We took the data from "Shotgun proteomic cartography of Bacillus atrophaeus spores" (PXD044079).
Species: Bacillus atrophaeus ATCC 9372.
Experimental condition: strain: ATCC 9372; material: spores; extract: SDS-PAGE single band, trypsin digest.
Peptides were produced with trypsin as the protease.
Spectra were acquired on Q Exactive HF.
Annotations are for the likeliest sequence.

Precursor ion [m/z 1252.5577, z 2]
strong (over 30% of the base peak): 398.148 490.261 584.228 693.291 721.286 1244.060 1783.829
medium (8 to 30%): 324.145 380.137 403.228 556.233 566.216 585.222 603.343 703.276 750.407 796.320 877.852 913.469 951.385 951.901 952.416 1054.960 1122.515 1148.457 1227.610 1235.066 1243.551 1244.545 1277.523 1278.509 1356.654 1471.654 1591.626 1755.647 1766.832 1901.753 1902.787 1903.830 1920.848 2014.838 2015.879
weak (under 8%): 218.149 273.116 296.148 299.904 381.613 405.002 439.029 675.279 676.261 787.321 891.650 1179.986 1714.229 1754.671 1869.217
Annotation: y2 218.15 | y4 403.23 | y5 490.26 | y6 603.34 | y7 750.41 | y8 913.47 | y10 1227.61 | y11 1356.65 | y15 1783.83 | y18++ 1122.52 | b3 398.15 | b4 584.23 | b5 721.29 | b9 1148.46 | b12 1591.63 | b12++ 796.32 | b13++ 877.85 | b14 1901.75 | b14++ 951.39 | b15 2014.84 | y16-NH3 1903.83 | b3-H2O 380.14 | b4-H2O 566.22 | b5-H2O 703.28 | b12-H2O++ 787.32 | a4 556.23 | a5 693.29 | parent-H2O++ 1243.55 | internal SGQ 273.12 | internal HW-CO 296.15 | internal HW 324.15 | parent-H2O++ 13C 1244.06
Peptide: EMHWHPNTDEWQYFISGQAK (99%)
PTMs: none | Molecular formula: C114H154N30O33S | Monoisotopic mass: 2503.1015 Da | Precursor mass error: -0.3 ppm | Share of listed intensity explained: 75% | Backbone bonds with an ion: 12 of 19 | Protein match: Oxalate decarboxylase (BATR1942_14555, A0ABN3ZFJ5) | Residues: 271-290 | Neutral mass: 2503.101 Da | Residues whose order the peaks leave open: E1-M2, P6-D9, W11-Q12, G17-Q18, A19-K20